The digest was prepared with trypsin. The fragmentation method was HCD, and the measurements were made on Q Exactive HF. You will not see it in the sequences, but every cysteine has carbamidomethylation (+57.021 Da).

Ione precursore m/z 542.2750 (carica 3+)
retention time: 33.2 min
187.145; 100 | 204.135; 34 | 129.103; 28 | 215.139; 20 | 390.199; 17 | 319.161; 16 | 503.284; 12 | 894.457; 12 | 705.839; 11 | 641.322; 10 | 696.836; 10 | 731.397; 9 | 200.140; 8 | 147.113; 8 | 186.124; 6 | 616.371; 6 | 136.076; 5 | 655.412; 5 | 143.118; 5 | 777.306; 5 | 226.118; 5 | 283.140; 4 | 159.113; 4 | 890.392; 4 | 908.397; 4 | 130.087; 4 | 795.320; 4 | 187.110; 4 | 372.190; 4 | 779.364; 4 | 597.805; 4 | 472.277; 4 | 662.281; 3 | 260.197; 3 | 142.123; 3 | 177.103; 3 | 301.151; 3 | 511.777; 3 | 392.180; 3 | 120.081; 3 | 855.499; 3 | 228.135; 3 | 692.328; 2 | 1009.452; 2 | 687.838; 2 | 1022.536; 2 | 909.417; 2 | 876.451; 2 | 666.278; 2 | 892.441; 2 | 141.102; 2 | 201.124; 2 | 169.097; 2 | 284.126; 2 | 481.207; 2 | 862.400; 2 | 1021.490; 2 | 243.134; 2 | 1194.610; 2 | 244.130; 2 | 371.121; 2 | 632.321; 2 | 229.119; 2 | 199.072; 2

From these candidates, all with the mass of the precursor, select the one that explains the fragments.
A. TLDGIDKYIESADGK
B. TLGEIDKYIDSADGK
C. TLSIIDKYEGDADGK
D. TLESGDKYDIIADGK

D - TLESGDKYDIIADGK.

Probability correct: 0.99
Fragment matches:
147.11,y(1)
204.14,y(2)
319.16,y(3)
390.20,y(4)
503.28,y(5)
616.37,y(6)
731.40,y(7)
894.46,y(8)
511.78,y(9)²⁺
1194.61,y(11)
597.81,y(11)²⁺
641.32,y(12)²⁺
705.84,y(13)²⁺
215.14,b(2)
1009.45,b(9)
129.10,y(1)-H2O
130.09,y(1)-NH3
186.12,y(2)-H2O
187.11,y(2)-NH3
301.15,y(3)-H2O
372.19,y(4)-H2O
876.45,y(8)-H2O
632.32,y(12)-H2O²⁺
696.84,y(13)-H2O²⁺
187.15,a(2)
201.12,int. DI-CO
229.12,int. DI
243.13,int. LE
244.13,int. DK
392.18,int. YDI
136.08,imm. Y